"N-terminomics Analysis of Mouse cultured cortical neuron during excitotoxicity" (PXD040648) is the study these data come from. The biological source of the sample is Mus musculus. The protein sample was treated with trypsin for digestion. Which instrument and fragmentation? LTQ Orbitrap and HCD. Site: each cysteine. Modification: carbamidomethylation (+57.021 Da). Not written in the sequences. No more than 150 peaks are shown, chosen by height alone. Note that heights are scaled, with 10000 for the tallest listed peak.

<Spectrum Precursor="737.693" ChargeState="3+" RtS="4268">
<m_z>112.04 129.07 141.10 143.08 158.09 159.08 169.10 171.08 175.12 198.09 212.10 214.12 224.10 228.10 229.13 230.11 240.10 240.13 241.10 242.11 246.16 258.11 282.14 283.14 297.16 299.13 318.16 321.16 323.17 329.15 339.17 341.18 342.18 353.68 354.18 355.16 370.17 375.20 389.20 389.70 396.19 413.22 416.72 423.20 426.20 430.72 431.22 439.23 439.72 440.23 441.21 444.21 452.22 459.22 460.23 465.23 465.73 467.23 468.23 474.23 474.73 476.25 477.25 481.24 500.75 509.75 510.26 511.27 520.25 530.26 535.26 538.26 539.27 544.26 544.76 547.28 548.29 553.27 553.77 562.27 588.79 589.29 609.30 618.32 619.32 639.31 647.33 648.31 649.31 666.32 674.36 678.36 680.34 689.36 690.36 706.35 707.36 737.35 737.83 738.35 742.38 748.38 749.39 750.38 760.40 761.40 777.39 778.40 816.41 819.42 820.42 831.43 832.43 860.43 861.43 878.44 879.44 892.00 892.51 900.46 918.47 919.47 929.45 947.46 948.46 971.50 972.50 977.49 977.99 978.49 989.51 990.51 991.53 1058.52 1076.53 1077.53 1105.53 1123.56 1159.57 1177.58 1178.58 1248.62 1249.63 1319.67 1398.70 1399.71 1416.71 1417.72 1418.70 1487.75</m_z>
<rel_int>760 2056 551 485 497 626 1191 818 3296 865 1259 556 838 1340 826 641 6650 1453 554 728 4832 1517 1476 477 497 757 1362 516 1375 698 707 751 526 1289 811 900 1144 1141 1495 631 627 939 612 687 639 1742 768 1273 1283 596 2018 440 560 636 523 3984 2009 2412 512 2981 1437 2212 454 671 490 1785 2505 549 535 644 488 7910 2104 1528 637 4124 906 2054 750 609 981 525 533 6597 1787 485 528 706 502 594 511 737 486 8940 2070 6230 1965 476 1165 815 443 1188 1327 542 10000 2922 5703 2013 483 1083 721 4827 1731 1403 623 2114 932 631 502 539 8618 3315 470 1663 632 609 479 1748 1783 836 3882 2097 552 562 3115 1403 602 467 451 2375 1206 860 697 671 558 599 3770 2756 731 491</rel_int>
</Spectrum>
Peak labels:
mz,ion
129.07,int. GA
141.10,int. AP-CO
143.08,int. AA
158.09,y1-NH3+
159.08,int. SA
169.10,int. AP
175.12,y1+
214.12,int. AAA
224.10,int. PSG-H2O
229.13,y2-NH3+
230.11,a2+
240.10,b2-H2O+
240.13,int. AAP
241.10,b2-H2O+ iso1
242.11,int. PSG
246.16,y2+
258.11,b2+
282.14,int. PPS
297.16,int. GAAP
299.13,int. PSGG
323.17,int. QPP
339.17,int. PPSG
341.18,int. PAAT
355.16,b3+
370.17,int. PSGGA
375.20,y3+
396.19,int. PPSGG
441.21,int. PSGGAA
452.22,b4+
459.22,y4-NH3+
467.23,int. PPSGGA
468.23,int. PPSGGA iso1
476.25,y4+
477.25,y4+ iso1
530.26,y5-NH3+
547.28,y5+
548.29,y5+ iso1
618.32,y6+
619.32,y6+ iso1
689.36,y7+
690.36,y7+ iso1
742.38,y8-H2O+
760.40,y8+
761.40,y8+ iso1
831.43,y9+
832.43,y9+ iso1
900.46,y10-H2O+
918.47,y10+
919.47,y10+ iso1
971.50,y11-H2O+
972.50,y11-H2O+ iso1
977.49,y23++
977.99,y23++ iso1
978.49,y23++ iso2
989.51,y11+
990.51,y11+ iso1
1058.52,y12-H2O+
1076.53,y12+
1077.53,y12+ iso1
1159.57,y13-H2O+
1177.58,y13+
1178.58,y13+ iso1
1248.62,y14+
1249.63,y14+ iso1
1398.70,y16-H2O+
1399.71,y16-H2O+ iso1
1416.71,y16+
1417.72,y16+ iso1
1487.75,y17+
Peptide candidates:
- [Acetyl]-SQPPSGGAAPAATSASAAAAATEAR [almost certain, 99%]
Mods: acetylation on the N-terminus
Molecular formula: C90H147N29O36
Calculated mass: 2210.0564 Da
Explained intensity: 58%
Organism: Mus musculus
Order taken from the database: S1-Q2, S5-A8, P10-A11